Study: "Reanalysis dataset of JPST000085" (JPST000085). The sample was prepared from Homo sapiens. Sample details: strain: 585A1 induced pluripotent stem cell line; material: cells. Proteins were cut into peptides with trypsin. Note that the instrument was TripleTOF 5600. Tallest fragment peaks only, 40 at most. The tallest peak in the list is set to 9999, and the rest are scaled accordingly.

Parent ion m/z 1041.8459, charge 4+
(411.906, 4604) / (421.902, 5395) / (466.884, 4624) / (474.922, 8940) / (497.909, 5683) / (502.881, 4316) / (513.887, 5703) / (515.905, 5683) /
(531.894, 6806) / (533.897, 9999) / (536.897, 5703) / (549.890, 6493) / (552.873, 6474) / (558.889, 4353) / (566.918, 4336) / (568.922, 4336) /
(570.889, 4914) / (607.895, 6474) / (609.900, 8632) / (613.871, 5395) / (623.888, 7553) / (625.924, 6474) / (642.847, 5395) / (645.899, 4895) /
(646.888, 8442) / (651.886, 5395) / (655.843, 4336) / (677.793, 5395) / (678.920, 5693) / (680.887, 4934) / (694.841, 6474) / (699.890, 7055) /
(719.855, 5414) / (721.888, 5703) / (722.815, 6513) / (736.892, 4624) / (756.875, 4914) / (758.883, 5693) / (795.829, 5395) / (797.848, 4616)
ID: not identified